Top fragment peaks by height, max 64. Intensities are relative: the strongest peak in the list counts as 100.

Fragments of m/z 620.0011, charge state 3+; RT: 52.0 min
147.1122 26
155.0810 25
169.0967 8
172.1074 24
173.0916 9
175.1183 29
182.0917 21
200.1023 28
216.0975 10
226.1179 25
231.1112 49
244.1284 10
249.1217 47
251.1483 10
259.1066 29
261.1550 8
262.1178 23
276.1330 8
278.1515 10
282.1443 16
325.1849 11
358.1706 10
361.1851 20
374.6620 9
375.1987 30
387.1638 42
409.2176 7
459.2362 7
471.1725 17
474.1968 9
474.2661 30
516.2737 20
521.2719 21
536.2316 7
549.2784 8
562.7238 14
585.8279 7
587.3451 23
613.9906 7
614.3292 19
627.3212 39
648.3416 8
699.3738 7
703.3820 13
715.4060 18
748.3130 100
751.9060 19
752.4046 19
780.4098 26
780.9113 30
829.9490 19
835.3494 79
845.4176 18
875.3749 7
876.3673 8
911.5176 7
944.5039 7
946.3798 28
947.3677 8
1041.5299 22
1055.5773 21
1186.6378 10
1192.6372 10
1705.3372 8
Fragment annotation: y1 = 147.1122 | y2 = 261.1550 | y3 = 375.1987 | y4 = 474.2661 | y5 = 587.3451 | y6 = 715.4060 | y8 = 911.5176 | y10 = 1055.5773 | y11 = 1192.6372 | y14++ = 703.3820 | y15++ = 751.9060 | y16++ = 780.4098 | y17++ = 829.9490 | b2 = 200.1023 | y2-NH3 = 244.1284 | y3-NH3 = 358.1706 | b2-H2O = 182.0917 | b3-NH3 = 282.1443 | b7-H2O = 549.2784 | b8-H2O = 648.3416 | b14-H2O++ = 627.3212 | a2 = 172.1074 | parent-H2O+++ = 613.9906 | parent-NH3+++ = 614.3292 | int. PVQ = 325.1849 | y15++ M+1 = 752.4046 | y16++ M+1 = 780.9113
Call: QAVGPGGVHSGPVQIVNNK
Assignment confidence: 99%
Formula: C80H132N26O25
Theoretical neutral mass: 1856.9857 Da
Precursor error: -2.3 ppm
Matched intensity: 40%
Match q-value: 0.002
Taxon: Rattus norvegicus
Order taken from the database: Q1-A2, G6-V8, S10-G11, P12-V13

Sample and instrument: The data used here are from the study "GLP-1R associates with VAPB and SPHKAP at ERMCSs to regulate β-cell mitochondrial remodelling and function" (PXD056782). The sample was prepared from Rattus norvegicus. Sample details: material: beta cell line (insulinoma cells); extract: anti-FLAG co-immunoprecipitate, on-bead tryptic digest. Protease for the digest: trypsin. The fragmentation method was HCD, and the measurements were made on Q Exactive.